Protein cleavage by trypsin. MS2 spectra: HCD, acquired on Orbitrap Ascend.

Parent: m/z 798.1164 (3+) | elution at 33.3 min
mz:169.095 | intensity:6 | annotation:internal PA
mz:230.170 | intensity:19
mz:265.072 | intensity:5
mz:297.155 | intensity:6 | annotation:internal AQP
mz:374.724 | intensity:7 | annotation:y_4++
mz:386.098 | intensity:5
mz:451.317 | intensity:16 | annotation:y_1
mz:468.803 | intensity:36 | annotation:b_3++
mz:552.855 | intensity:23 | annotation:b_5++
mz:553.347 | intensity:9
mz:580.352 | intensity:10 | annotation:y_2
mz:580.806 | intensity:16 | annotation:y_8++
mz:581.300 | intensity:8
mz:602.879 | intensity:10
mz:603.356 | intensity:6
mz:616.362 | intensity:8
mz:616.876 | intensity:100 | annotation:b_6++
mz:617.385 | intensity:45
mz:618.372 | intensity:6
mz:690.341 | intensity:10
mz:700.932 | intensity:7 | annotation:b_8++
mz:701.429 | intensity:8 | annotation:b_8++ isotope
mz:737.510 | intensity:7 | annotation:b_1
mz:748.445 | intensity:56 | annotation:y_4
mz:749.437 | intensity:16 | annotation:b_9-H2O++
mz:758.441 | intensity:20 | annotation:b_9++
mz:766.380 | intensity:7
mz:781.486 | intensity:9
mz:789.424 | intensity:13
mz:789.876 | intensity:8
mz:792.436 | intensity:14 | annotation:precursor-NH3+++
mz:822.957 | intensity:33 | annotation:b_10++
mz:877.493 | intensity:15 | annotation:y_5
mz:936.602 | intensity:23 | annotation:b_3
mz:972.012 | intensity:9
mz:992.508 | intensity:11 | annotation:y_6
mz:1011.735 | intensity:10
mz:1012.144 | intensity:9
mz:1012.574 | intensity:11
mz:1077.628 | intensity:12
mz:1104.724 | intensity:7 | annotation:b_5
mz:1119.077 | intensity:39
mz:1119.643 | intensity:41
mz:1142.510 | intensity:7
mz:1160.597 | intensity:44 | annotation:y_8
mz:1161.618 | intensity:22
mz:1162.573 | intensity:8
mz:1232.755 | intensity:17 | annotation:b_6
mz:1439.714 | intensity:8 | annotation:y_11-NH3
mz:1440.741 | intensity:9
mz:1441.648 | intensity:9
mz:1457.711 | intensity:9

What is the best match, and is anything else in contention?
[TMTpro]-K[TMTpro]AQPAQPADEPAEK[TMTpro] [99%]